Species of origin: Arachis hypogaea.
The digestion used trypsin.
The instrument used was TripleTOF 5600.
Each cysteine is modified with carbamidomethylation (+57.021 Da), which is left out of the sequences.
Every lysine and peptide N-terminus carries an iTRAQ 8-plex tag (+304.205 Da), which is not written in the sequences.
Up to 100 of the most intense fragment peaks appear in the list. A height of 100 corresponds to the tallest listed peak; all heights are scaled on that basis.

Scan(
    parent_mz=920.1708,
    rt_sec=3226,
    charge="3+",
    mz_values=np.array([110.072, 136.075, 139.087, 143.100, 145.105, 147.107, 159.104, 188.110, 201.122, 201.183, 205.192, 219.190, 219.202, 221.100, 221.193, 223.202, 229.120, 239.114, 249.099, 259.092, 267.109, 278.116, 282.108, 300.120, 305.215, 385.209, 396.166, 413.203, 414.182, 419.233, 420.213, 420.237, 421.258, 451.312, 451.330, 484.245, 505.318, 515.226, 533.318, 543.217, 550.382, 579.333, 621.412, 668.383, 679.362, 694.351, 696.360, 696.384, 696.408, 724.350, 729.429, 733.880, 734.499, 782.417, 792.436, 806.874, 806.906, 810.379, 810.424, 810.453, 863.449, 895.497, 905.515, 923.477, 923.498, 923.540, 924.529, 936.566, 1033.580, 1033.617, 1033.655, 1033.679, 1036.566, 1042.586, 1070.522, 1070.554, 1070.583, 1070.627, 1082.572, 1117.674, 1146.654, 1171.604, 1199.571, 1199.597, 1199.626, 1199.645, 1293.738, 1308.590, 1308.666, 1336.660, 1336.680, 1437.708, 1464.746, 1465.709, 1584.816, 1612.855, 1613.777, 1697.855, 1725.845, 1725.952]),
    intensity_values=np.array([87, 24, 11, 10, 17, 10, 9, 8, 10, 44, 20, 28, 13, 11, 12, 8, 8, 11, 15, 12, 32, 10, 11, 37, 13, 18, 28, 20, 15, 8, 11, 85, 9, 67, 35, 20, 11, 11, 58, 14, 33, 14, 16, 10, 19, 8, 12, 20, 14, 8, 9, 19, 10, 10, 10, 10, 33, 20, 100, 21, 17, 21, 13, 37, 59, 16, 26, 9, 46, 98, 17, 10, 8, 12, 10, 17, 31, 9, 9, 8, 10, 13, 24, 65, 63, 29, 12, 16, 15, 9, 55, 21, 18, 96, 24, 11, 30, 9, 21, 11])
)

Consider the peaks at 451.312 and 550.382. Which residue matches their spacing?
Gap of 99.070 observed, consistent with residue mass 99.068 for valine (V).

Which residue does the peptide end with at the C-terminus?
Lysine, K.

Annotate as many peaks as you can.
110.072 (immonium H), 136.075 (immonium Y), 239.114 (internal-EH-CO), 267.109 (internal-EH), 413.203 (internal-LPSD), 420.237 (b1+), 451.312 (y1+), 505.318 (a2+), 533.318 (b2+), 543.217 (internal-FEHE), 550.382 (y2+), 621.412 (y3+), 668.383 (a3+), 696.384 (b3+), 724.350 (b9-H2O++), 734.499 (y4+), 806.906 (b10++), 810.424 (b4+), 863.449 (b11++), 905.515 (b5-H2O+), 923.498 (b5+), 936.566 (y6+), 1033.617 (y7+), 1042.586 (a6+), 1070.583 (b6+), 1199.626 (b7+), 1293.738 (y9+), 1336.680 (b8+), 1465.709 (b9+), 1725.845 (b11+)

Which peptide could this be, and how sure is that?
DIYNIFEHEFLPSDLAVK (confidence 0.99)

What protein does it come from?
Eukaryotic translation initiation factor 3 subunit A (Ahy_B06g081995, A0A444YMJ1), residues 396 to 413.

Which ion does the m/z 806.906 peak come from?
The ion b10++ accounts for m/z 806.906: the first 10 residues (DIYNIFEHEF), charge 2+.

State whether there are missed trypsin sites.
Zero missed sites.